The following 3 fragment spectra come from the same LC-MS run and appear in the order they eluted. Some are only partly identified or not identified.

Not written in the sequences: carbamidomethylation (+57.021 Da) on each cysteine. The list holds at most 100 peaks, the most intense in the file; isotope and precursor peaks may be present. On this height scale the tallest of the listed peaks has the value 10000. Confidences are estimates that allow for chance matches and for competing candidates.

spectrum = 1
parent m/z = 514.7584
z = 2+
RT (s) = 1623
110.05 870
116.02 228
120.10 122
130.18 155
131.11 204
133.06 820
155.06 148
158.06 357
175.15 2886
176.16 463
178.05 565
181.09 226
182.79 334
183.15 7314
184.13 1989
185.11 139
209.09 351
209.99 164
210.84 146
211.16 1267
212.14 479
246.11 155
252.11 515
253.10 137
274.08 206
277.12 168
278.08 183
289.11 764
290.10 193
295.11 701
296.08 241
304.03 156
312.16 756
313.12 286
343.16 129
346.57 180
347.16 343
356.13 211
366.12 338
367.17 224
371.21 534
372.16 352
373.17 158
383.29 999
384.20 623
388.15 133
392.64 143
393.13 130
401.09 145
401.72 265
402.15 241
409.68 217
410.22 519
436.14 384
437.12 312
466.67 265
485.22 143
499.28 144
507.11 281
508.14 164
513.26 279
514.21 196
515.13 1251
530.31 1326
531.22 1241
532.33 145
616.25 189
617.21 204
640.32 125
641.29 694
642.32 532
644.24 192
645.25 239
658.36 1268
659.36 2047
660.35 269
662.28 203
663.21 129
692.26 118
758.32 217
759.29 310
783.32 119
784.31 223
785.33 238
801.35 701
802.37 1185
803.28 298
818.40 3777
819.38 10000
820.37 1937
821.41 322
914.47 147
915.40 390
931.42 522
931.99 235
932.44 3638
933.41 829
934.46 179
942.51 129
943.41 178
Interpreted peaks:
110.05 → immonium H
175.15 → y1
183.15 → a2
211.16 → b2
312.16 → y2
371.21 → b3
383.29 → y3
409.68 → y6^2
530.31 → y4
641.29 → y5-NH3
658.36 → y5
801.35 → y6-NH3
818.40 → y6
931.42 → y7
Match: PICQFAHR
Confidence: 0.99

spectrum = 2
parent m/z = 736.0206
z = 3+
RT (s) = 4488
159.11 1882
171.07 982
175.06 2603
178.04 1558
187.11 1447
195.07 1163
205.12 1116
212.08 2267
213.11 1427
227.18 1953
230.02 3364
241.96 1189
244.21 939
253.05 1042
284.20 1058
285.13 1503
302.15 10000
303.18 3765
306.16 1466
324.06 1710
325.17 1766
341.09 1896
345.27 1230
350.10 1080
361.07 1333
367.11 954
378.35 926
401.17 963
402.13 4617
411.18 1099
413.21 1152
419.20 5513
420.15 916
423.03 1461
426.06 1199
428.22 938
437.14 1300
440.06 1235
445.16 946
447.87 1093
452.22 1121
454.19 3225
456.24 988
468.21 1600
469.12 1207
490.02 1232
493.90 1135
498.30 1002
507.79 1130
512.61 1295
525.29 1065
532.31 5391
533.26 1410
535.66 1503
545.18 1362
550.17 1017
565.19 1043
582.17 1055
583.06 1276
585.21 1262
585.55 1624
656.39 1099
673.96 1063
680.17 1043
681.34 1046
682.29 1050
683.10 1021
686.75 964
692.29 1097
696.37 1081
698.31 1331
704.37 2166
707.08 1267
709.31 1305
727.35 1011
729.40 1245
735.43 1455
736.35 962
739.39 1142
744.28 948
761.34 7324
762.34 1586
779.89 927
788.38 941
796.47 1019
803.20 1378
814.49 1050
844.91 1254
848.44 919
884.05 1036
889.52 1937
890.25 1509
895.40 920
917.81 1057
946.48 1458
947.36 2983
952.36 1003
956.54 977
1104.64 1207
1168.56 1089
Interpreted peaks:
175.06 → y1
195.07 → b2-NH3
212.08 → b2
324.06 → b3-NH3 or y5^2
341.09 → b3
401.17 → y3-H2O
402.13 → y3-NH3
419.20 → y3
420.15 → y3 iso1
437.14 → b4-NH3
454.19 → b4
532.31 → y4
533.26 → y4 iso1
565.19 → b5-NH3
582.17 → b5
681.34 → b6
704.37 → y6
744.28 → y7-NH3
761.34 → y7
762.34 → y7 iso1
947.36 → y9
Match: NPELQVDFGTGTGEGGDIPFR
Confidence: 0.55
Alternatives: NPELQVDFGTGTGQGGDIPFR with an M+1 precursor (prob. 0.20); NPELQ(+0.98)VDFGTGTGQGGDIPFR (prob. 0.05); another sequence or form (prob. 0.20)

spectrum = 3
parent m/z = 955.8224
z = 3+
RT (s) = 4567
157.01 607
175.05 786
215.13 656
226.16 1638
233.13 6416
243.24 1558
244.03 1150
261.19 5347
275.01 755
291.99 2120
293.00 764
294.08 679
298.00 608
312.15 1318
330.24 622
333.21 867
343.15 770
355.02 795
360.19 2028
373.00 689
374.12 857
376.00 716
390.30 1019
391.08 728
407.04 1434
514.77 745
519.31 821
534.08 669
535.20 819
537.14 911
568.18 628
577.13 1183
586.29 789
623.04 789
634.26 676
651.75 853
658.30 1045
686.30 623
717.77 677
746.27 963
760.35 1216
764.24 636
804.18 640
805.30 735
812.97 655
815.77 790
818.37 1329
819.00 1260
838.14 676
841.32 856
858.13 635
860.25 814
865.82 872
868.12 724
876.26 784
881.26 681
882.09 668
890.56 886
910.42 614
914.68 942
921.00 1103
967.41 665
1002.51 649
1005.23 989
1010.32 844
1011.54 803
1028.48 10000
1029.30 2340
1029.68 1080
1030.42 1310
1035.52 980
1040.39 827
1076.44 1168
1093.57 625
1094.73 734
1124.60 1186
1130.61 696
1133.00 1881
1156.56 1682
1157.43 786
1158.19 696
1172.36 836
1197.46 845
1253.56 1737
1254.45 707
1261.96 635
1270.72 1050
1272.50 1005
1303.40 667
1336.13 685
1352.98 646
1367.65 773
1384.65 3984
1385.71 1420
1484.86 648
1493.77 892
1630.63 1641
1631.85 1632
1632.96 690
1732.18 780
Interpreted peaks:
175.05 → y1
233.13 → a2
261.19 → b2
312.15 → y2
360.19 → b3
514.77 → y8^2
658.30 → y5
818.37 → y6
865.82 → y14^2
910.42 → b15-H2O^2
1028.48 → y8
1029.30 → y8 iso1
1133.00 → y18^2
1156.56 → y9
1157.43 → y9 iso1
1197.46 → y19^2
1253.56 → y20^2 or y10-NH3
1270.72 → y10
1303.40 → y21^2
1367.65 → y11-NH3
1384.65 → y11
1385.71 → y11 iso1
Match: FLVLENEYQVFVNNKPICQFAHR
Confidence: 0.99

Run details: Protease used: trypsin. Ion dissociation was performed by HCD. MS2 resolution: low (0.5 m/z tolerance).